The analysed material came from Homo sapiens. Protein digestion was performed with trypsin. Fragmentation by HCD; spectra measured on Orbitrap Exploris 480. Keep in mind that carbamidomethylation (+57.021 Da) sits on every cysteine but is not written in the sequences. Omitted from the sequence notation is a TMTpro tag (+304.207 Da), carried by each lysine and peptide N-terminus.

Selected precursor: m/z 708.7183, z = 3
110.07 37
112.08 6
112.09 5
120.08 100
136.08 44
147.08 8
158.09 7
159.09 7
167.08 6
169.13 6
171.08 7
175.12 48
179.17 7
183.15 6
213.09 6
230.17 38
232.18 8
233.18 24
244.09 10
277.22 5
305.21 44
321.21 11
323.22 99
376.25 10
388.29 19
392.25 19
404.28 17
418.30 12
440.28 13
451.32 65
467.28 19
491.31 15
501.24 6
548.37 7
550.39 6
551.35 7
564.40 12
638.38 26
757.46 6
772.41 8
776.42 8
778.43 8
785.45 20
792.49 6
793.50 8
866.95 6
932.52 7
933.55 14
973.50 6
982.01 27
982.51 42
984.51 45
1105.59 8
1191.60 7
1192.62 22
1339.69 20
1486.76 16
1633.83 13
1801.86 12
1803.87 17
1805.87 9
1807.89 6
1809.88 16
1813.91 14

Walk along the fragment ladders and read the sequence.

Converting the precursor at m/z 708.7183 (3+) to neutral mass gives 2123.133 Da.

Beginning at water plus a proton (19.018), read the y ions from the C-terminus:
y1 175.12: +156.10 = R
y3 501.24: +326.12 = tentatively Y + Y
y4 933.55: +432.31 = K(+304.21)
y6 1105.59: +172.04 = a gap, perhaps D + G
y7 1192.62: +87.03 = S
y8 1339.69: +147.07 = F
y9 1486.76: +147.07 = F
y10 1633.83: +147.07 = F
Between the last y ion and the whole peptide (MH+): 490.31 = a gap, perhaps S + V, after taking off the terminal +304.21

b series, read from the N-terminus, starting from a proton (1.007):
b1 392.25: +391.24 = S with the terminal +304.21
b2 491.31: +99.06 = V
b3 638.38: +147.07 = F
b4 785.45: +147.07 = F
b5 932.52: +147.07 = F
b? 1191.60: +259.08 = a gap, perhaps C(+57.02) + V, or M + Q

Combined: SVFFFS<gap 172.04>K<gap 326.12>R. These steps give only the mass of each gap.

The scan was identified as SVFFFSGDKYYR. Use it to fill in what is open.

- GD: calculated 172.048, observed 172.04
- YY: calculated 326.127, observed 326.12
Peptide mass: 2123.134 Da (calculated).

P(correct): 99%
Peak identities: {"y1 +R": 175.12, "y3 +YY": 501.24, "y4 +K": 933.55, "y4 2+": 467.28, "y6 +GD": 1105.59, "y7 +S": 1192.62, "y8 +F": 1339.69, "y9 +F": 1486.76, "y10 +F": 1633.83, "y11 2+ +V": 866.95, "b1 +S": 392.25, "b2 +V": 491.31, "b3 +F": 638.38, "b4 +F": 785.45, "b5 +F": 932.52, "b8 +SGD": 1191.60, "y1-NH3": 158.09, "a4": 757.46, "immonium R-NH3": 112.09, "immonium F": 120.08, "immonium Y": 136.08, "whole tag": 305.21}